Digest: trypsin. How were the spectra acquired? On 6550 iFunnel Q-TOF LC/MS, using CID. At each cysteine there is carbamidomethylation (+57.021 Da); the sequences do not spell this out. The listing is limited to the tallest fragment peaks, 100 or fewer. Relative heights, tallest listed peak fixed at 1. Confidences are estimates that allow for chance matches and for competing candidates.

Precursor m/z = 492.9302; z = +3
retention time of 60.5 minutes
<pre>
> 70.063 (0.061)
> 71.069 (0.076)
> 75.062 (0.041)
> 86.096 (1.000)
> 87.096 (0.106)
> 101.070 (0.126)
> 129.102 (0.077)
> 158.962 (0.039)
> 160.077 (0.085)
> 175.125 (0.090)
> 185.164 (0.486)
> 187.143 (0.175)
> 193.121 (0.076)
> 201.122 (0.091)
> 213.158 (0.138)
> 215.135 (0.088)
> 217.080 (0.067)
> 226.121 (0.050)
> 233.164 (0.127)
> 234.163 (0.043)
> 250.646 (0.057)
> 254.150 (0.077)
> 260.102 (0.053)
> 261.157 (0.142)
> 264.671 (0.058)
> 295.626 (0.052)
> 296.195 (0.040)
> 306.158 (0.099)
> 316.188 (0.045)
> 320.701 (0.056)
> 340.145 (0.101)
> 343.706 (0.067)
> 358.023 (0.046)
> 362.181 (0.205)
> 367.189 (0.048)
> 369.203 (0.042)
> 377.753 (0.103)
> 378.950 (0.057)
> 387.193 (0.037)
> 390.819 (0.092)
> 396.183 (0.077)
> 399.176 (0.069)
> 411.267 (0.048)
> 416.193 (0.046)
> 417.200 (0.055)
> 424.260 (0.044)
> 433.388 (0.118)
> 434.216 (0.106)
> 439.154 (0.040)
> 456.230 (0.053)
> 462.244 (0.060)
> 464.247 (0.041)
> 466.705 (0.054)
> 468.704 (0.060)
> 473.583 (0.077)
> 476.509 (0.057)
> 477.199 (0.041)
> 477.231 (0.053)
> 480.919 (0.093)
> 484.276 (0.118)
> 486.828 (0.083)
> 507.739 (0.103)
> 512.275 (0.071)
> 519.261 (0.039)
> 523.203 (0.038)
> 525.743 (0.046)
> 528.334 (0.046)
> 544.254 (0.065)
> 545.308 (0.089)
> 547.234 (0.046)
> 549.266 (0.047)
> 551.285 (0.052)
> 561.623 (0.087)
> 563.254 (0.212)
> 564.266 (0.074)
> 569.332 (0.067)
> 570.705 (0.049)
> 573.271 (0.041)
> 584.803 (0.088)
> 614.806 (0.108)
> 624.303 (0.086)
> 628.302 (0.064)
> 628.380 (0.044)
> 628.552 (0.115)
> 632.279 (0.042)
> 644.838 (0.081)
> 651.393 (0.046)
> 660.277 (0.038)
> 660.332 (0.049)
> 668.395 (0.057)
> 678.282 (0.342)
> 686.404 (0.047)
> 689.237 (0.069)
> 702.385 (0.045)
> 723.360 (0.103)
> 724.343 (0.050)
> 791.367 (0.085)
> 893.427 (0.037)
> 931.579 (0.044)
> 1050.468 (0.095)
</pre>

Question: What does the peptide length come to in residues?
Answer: Peptide length = 13 residues.

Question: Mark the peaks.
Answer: {"Imm-L/I": 86.096, "Imm-Q": 101.070, "a2+": 185.164, "b2+": 213.158, "b3-H2O+": 296.195, "y2+": 306.158, "y6++": 396.183, "y3+": 434.216, "y8-NH3++": 466.705, "y9++": 525.743, "b5+": 528.334, "y4+": 563.254, "y10-H2O++": 573.271, "y11-NH3++": 624.303, "y5-H2O+": 660.277, "b7-H2O+": 668.395, "y5+": 678.282, "b7+": 686.404, "y6+": 791.367, "y9+": 1050.468}

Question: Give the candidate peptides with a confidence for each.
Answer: LVTLTGTLDEQMR
Certainty: firm
Alternative assignments: none close

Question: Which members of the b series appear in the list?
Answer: b2, b5 and b7.

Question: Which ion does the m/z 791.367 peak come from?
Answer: The ion at m/z 791.367 is y6+, corresponding to the last 6 residues (LDEQMR), charge 1+.

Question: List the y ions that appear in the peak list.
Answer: y2, y3, y4, y5, y6 and y9.